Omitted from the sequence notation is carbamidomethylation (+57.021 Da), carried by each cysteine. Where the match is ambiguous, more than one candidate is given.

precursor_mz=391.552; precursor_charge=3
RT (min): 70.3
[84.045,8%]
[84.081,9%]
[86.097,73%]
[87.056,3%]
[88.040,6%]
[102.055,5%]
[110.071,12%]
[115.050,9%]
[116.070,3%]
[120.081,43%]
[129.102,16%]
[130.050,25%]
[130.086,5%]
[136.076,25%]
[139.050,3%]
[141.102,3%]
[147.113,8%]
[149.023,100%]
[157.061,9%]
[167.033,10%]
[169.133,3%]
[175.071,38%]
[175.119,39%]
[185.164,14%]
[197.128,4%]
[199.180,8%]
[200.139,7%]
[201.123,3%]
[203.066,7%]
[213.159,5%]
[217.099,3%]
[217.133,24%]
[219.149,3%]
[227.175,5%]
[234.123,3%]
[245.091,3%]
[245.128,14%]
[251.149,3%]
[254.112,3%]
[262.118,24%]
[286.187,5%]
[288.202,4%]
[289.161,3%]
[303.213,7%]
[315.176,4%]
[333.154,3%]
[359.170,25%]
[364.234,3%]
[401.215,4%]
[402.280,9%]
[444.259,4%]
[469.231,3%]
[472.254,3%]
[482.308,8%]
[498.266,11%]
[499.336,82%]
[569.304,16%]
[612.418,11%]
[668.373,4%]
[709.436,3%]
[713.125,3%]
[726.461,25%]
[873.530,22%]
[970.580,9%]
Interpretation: DSPFNIPVKR (0.99)
Mods: none; Molecular formula: C53H85N15O15; Calculated monoisotopic mass: 1171.6350 Da; Backbone bonds with an ion: 8 of 9; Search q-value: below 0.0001; Source protein: LTD domain-containing protein (A0A5K4FFR4); Protein positions: 414-423; Organism: Schistosoma mansoni; Neutral mass: 1171.634 Da
Fragment annotation: 175.119: y1+; 303.213: y2+; 402.280: y3+; 499.336: y4+; 612.418: y5+; 726.461: y6+; 873.530: y7+; 970.580: y8+; 203.066: b2+; 286.187: y2-NH3+; 482.308: y4-NH3+; 709.436: y6-NH3+; 88.040: a1+; 175.071: a2+; 169.133: internal PV-CO; 197.128: internal PV; 217.133: internal PF-CO; 234.123: internal FN-CO; 245.128: internal PF; 262.118: internal FN; 359.170: internal PFN; 472.254: internal PFNI; 569.304: internal PFNIP; 668.373: internal PFNIPV; 84.081: imm(K-NH3); 86.097: imm(L/I); 87.056: imm(N); 120.081: imm(F)

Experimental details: Taxon: Schistosoma mansoni. Recorded for this sample: material: male posterior third (back end); time: adult, 45 days after mouse infection; sex: male. Cleaved with trypsin.